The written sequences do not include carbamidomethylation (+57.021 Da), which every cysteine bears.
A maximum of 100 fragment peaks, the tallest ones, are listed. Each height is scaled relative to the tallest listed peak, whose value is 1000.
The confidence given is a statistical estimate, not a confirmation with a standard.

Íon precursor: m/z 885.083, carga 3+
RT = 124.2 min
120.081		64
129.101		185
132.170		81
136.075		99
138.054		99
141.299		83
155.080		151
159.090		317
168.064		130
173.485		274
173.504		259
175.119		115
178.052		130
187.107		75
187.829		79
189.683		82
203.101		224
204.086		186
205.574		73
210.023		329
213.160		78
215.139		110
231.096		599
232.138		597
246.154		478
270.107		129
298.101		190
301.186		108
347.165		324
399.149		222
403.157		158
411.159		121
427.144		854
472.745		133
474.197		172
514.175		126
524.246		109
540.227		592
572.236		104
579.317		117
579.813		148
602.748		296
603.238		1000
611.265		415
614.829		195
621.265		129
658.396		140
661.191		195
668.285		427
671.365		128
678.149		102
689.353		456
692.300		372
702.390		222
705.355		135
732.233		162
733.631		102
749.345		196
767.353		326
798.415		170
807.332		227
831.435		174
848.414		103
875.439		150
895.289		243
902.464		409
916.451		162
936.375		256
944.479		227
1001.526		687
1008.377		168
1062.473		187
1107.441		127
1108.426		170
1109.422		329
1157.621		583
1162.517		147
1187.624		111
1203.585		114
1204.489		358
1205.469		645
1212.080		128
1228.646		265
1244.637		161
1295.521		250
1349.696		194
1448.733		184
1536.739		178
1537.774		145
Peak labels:
- 175.119: y(1)
- 246.154: y(2)
- 621.265: y(5)
- 692.300: y(6)
- 807.332: y(7)
- 936.375: y(8)
- 1108.426: y(10)
- 1205.469: y(11)
- 603.238: y(11)^2
- 1062.473: y(19)^2
- 1162.517: y(21)^2
- 1212.080: y(22)^2
- 231.096: b(2)
- 1349.696: b(12)
- 203.101: a(2)
- 270.107: int PGD
- 399.149: int PGDE
- 514.175: int PGDEN[+0.9840]
- 120.081: imm F
Candidate: TEVSLTLTNKFDVPGDEN[+0.9840]AEMDAR
ID confidence: very high
Competing matches: none
Formula: C111H177N29O44S; Explained intensity: 26%; Bond coverage: 12 of 23; Observed mass: 2652.227 Da; Order not fixed by the main ion series: T1-E2, S4-L5, T6-D12, G15-D16, E20-D22

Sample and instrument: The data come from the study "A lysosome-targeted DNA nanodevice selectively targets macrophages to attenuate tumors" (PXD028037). Sample source (organism): Mus musculus. Proteins were subjected to digestion with trypsin. MS2 spectra: HCD, acquired on Orbitrap Fusion Lumos.